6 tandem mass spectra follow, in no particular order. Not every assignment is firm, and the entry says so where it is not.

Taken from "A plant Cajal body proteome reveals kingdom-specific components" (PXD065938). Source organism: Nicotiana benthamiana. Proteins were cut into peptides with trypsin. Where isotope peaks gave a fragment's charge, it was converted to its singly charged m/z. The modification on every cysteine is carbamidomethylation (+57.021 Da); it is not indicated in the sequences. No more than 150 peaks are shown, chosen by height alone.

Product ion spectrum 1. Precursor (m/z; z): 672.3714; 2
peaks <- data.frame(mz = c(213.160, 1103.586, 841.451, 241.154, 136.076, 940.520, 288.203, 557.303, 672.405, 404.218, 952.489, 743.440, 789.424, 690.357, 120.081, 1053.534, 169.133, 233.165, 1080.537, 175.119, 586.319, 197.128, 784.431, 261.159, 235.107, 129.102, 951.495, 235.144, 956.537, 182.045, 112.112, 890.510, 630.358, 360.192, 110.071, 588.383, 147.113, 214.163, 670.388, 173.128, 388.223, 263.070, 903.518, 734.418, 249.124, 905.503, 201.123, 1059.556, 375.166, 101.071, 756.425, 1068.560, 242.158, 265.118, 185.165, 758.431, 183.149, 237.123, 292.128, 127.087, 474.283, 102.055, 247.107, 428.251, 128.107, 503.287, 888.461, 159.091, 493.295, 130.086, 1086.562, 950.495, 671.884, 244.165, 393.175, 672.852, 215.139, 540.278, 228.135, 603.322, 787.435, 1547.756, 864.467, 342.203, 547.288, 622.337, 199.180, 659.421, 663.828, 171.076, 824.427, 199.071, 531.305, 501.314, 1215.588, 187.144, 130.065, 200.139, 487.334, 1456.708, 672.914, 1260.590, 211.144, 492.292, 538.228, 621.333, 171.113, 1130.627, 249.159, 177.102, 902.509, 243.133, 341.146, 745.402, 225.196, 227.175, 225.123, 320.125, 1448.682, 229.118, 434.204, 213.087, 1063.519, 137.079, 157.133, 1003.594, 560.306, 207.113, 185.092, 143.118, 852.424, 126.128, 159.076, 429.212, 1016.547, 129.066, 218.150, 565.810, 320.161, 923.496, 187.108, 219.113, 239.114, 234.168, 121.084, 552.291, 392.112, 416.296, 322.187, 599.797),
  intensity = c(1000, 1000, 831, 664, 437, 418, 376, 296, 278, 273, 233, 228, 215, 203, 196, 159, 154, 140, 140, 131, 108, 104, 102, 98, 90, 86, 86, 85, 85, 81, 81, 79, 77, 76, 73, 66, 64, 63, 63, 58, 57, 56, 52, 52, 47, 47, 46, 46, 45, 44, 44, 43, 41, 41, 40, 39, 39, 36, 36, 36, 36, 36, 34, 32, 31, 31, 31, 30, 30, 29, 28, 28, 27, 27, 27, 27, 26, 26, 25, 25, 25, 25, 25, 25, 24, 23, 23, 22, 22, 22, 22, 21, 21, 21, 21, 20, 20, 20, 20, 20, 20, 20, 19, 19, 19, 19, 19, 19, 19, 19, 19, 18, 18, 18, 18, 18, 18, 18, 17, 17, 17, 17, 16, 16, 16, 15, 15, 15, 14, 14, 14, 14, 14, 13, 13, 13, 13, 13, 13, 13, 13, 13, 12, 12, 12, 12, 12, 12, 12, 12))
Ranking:
1. (+26)-TIYVGNLPGDIR	speculative, 35%
2. (+26)-TLYVGNLPGDIR	speculative, 35%
I/L variants: identical fragment masses.
Annotation for the first candidate:
175.119 → y1
288.203 → y2
557.303 → y5
670.388 → y6
784.431 → y7
841.451 → y8
940.520 → y9
1103.586 → y10
552.291 → y10^2+
241.154 → b2
404.218 → b3
503.287 → b4
560.306 → b5
787.435 → b7
540.278 → y5-NH3
824.427 → y8-NH3
1086.562 → y10-NH3
923.496 → b9-H2O
213.160 → a2
183.149 → LP-CO internal
200.139 → NL-CO internal
201.123 → DI-CO internal
211.144 → LP internal
228.135 → NL internal
229.118 → DI internal
320.161 → YVG internal
434.204 → YVGN internal
136.076 → immonium Y
137.079 → immonium Y isotope
214.163 → a2 isotope
242.158 → b2 isotope

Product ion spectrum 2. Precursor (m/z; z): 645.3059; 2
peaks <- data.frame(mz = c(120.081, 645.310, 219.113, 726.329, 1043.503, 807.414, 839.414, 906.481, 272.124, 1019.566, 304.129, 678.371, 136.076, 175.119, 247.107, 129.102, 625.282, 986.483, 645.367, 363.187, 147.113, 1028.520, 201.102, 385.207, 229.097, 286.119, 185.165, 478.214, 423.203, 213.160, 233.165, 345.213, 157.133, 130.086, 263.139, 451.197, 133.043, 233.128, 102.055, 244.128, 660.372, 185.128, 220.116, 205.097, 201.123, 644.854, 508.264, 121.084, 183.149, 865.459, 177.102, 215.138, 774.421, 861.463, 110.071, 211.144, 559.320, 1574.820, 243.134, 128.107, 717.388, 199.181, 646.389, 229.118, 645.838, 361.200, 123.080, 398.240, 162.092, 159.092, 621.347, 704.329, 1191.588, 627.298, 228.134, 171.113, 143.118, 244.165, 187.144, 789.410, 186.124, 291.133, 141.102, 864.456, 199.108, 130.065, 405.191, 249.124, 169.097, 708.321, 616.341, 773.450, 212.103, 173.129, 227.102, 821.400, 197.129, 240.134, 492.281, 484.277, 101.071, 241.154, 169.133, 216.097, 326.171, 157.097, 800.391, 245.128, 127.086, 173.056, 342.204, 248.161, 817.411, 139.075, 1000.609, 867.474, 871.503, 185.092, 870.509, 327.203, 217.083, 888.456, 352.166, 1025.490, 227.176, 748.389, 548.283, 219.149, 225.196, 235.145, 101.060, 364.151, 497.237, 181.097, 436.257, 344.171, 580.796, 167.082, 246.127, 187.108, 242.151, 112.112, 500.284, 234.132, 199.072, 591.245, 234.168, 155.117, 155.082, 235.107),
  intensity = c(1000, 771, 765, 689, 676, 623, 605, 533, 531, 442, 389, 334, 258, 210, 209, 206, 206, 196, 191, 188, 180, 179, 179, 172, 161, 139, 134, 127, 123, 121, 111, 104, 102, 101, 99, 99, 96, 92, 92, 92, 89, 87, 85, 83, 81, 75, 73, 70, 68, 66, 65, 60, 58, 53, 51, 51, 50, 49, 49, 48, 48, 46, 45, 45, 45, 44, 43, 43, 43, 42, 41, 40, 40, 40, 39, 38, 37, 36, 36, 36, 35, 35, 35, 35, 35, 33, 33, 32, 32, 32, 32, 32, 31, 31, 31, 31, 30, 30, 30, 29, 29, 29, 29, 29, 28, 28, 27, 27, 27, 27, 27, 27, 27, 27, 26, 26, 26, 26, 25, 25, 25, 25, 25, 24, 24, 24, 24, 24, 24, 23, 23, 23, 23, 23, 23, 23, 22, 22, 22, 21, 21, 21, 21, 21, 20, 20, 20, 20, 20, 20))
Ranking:
1. (ac)-GFGFITFDSEK	fair, 70%
Annotation:
147.113 → y1
363.187 → y3
478.214 → y4
625.282 → y5
726.329 → y6
839.414 → y7
986.483 → y8
1043.503 → y9
247.107 → b2
304.129 → b3
451.197 → b4
129.102 → y1-H2O
130.086 → y1-NH3
708.321 → y6-H2O
821.400 → y7-H2O
1025.490 → y9-H2O
229.097 → b2-H2O
286.119 → b3-H2O
219.113 → a2
423.203 → a4
645.310 → precursor^2+
177.102 → FG-CO internal
187.144 → IT-CO internal
197.129 → IT-H2O internal
199.072 → SE-H2O internal
205.097 → FG internal
215.138 → IT internal
217.083 → SE internal
249.124 → TF internal
352.166 → FGF internal
364.151 → TFD internal
102.055 → immonium E
120.081 → immonium F
121.084 → immonium F isotope
220.116 → a2 isotope

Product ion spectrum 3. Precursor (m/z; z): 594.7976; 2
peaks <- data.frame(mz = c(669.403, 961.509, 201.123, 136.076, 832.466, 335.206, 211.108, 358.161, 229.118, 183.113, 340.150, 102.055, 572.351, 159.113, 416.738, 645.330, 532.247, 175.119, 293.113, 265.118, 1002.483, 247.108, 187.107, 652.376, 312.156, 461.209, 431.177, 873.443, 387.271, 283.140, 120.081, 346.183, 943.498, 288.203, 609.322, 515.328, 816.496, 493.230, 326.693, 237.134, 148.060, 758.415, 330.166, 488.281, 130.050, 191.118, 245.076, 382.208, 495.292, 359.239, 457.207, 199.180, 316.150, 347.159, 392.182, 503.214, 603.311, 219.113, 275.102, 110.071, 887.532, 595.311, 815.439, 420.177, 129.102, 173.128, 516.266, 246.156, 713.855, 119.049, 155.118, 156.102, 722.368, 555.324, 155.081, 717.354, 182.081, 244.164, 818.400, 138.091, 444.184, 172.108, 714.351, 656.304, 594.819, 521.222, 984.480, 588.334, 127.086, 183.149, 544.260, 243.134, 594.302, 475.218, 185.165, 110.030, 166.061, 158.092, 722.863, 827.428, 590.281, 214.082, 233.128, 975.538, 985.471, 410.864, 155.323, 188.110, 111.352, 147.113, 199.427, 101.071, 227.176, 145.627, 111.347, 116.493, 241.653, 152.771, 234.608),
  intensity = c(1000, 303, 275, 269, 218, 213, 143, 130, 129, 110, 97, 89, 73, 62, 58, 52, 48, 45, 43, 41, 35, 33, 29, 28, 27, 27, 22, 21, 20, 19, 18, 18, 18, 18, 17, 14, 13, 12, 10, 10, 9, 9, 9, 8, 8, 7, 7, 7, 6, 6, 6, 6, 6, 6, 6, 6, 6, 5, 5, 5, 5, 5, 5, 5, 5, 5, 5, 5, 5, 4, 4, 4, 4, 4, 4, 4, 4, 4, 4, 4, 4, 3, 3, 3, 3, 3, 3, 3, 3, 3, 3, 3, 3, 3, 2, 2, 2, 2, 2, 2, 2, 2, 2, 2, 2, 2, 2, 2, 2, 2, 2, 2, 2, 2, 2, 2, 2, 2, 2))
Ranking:
1. SVEDILAN(deam)GNR	good, 90%
PTMs: deamidation on N8
Monoisotopic mass: 1187.5782 Da
Cleavages seen: 8 of 10
Annotation:
175.119 → y1
346.183 → y3
461.209 → y4
532.247 → y5
645.330 → y6
758.415 → y7
873.443 → y8
1002.483 → y9
187.107 → b2
316.150 → b3
431.177 → b4
544.260 → b5
158.092 → y1-NH3
444.184 → y4-NH3
984.480 → y9-H2O
493.230 → y9-NH3^2+
159.113 → a2
516.266 → a5
102.055 → immonium E
188.110 → b2 isotope

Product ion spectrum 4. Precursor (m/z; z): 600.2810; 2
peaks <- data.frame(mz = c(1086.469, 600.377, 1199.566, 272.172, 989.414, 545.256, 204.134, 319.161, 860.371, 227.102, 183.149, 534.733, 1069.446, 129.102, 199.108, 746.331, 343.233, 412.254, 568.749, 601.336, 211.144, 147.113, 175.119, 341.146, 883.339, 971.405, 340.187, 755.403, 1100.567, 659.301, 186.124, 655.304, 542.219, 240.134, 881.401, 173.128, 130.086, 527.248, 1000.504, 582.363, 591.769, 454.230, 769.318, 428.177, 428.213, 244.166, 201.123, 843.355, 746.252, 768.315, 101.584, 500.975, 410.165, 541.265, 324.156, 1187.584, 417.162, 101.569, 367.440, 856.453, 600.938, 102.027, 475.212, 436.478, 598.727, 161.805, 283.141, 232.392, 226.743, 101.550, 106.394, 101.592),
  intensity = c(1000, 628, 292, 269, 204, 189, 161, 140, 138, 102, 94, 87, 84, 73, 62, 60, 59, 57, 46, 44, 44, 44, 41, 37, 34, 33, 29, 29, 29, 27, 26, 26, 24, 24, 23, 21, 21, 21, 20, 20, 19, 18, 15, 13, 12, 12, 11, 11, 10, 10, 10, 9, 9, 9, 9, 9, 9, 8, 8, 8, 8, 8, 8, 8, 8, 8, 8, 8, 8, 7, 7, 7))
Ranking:
1. LPENSNPEN(deam)GK	firm, 99%
PTMs: deamidation on N9
Monoisotopic mass: 1198.5466 Da
Cleavages seen: 9 of 10
Annotation:
147.113 → y1
204.134 → y2
319.161 → y3
545.256 → y5
659.301 → y6
746.331 → y7
860.371 → y8
989.414 → y9
1086.469 → y10
211.144 → b2
340.187 → b3
454.230 → b4
541.265 → b5
655.304 → b6
881.401 → b8
129.102 → y1-H2O
130.086 → y1-NH3
186.124 → y2-H2O
527.248 → y5-H2O
843.355 → y8-NH3
971.405 → y9-H2O
1069.446 → y10-NH3
534.733 → y10-H2O^2+
183.149 → a2
591.769 → precursor-NH3^2+
199.108 → PE-CO internal
227.102 → PE internal
341.146 → PEN internal
428.177 → PENS internal
542.219 → PENSN internal

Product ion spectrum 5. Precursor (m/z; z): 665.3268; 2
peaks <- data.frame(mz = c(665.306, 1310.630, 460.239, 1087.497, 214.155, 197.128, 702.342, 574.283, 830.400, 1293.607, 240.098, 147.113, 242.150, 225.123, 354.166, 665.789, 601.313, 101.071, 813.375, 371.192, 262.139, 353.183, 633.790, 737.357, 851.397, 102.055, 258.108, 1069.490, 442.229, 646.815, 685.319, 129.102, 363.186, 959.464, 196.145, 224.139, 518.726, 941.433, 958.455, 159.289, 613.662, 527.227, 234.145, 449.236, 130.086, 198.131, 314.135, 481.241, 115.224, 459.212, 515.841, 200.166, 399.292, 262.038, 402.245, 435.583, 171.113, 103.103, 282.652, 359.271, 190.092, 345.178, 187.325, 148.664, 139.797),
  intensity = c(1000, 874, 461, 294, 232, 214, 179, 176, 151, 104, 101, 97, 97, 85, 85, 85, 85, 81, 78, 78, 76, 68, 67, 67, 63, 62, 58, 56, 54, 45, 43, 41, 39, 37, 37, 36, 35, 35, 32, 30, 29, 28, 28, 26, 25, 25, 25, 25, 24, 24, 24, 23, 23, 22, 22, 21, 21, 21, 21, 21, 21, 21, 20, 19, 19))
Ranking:
1. QLEQQQNPTDK with an M+1 precursor	firm, 99%
PTMs: none
Monoisotopic mass: 1327.6368 Da
Cleavages seen: 9 of 10
Annotation:
147.113 → y1
262.139 → y2
363.186 → y3
460.239 → y4
574.283 → y5
702.342 → y6
830.400 → y7
958.455 → y8
1087.497 → y9
242.150 → b2
371.192 → b3
129.102 → y1-H2O
130.086 → y1-NH3
345.178 → y3-H2O
442.229 → y4-H2O
685.319 → y6-NH3
813.375 → y7-NH3
941.433 → y8-NH3
1069.490 → y9-H2O
224.139 → b2-H2O
225.123 → b2-NH3
353.183 → b3-H2O
354.166 → b3-NH3
481.241 → b4-H2O
737.357 → b6-H2O
851.397 → b7-H2O
101.071 → a1
214.155 → a2
240.098 → EQ-H2O internal
258.108 → EQ internal
314.135 → PTD internal
102.055 → immonium E
959.464 → y8 isotope

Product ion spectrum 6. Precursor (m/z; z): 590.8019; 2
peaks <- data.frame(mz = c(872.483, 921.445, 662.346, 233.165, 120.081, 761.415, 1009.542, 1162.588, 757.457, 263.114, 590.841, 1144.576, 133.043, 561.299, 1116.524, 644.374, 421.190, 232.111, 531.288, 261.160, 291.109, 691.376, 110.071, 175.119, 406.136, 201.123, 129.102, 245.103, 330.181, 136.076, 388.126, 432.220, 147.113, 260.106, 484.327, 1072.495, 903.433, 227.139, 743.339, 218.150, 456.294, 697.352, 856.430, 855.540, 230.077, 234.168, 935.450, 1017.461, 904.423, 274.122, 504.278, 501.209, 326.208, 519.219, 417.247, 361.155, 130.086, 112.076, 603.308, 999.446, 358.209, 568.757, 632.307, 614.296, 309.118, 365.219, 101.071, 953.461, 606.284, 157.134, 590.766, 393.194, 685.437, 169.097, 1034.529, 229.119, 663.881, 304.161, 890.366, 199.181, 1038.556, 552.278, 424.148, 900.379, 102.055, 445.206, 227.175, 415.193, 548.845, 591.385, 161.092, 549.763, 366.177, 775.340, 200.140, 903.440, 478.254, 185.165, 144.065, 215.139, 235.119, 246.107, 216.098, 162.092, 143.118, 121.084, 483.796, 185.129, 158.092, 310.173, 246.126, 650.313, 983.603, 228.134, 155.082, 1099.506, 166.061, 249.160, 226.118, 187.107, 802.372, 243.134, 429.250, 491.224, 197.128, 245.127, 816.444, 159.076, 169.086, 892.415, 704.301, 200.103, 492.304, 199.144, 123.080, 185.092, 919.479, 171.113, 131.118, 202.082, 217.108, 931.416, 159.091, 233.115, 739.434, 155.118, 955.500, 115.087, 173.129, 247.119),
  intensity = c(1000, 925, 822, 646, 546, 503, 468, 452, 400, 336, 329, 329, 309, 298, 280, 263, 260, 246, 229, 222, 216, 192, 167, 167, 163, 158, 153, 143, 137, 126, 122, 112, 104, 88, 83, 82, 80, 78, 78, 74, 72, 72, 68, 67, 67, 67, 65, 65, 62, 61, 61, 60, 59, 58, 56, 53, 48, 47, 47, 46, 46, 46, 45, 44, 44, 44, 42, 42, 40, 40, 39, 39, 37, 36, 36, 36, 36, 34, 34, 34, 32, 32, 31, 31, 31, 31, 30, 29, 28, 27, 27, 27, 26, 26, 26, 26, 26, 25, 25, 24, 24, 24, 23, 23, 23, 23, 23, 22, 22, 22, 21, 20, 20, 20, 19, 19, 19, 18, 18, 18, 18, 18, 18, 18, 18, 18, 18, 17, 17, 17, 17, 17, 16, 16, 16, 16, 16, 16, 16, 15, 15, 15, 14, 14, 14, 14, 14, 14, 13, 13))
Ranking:
1. (ac)-EHDLLVQER	fair, 70%
Annotation:
175.119 → y1
304.161 → y2
432.220 → y3
531.288 → y4
644.374 → y5
757.457 → y6
872.483 → y7
1009.542 → y8
309.118 → b2
424.148 → b3
650.313 → b5
158.092 → y1-NH3
415.193 → y3-NH3
291.109 → b2-H2O
406.136 → b3-H2O
519.219 → b4-H2O
632.307 → b5-H2O
144.065 → a1
366.177 → HDL internal
101.071 → immonium Q
102.055 → immonium E
110.071 → immonium H